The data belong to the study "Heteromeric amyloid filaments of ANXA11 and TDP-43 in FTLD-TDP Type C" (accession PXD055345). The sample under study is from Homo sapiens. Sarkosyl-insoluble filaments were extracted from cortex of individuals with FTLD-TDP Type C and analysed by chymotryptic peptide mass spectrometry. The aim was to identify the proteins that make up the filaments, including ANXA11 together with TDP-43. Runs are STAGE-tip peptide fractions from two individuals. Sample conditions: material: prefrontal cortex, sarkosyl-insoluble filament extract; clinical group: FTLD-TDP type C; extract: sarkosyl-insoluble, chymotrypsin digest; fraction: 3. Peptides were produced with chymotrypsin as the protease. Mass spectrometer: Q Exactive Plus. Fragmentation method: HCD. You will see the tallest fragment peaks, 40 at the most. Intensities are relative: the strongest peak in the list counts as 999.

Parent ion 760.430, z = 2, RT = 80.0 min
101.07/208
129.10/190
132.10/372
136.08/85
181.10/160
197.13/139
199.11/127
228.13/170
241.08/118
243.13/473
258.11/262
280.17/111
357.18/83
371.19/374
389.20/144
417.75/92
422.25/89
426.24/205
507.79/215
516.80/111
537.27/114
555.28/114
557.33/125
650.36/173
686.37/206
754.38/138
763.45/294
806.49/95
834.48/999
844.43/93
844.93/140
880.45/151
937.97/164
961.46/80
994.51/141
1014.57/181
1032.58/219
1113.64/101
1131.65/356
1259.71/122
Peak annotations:
m/z 132.10: y1+
m/z 389.20: y3+
m/z 686.37: y6+
m/z 422.25: b4+
m/z 537.27: b5+
m/z 650.36: b6+
m/z 763.45: b7+
m/z 834.48: b8+
m/z 417.75: b8++
m/z 1032.58: b10+
m/z 516.80: b10++
m/z 1131.65: b11+
m/z 1259.71: b12+
m/z 243.13: y2-H2O+
m/z 371.19: y3-H2O+
m/z 1014.57: b10-H2O+
m/z 507.79: b10-H2O++
m/z 1113.64: b11-H2O+
m/z 557.33: b11-H2O++
m/z 806.49: a8+
m/z 181.10: PT-H2O internal
m/z 199.11: PT internal
m/z 228.13: VQ internal
m/z 258.11: QE internal
m/z 357.18: VQE internal
m/z 426.24: PTVQ internal
m/z 555.28: PTVQE internal
m/z 101.07: Q immonium
Likeliest peptide: KGHVDILAPTVQEL, near certain
Modified residues: none | Molecular formula: C68H114N18O21 | Calculated mass: 1518.8406 Da | Explained intensity: 80% | Backbone bonds with an ion: 9 of 13 | From protein: ATP-dependent RNA helicase DDX1 (DDX1, Q92499) | Location: 702-715 | Precursor neutral mass: 1518.845 Da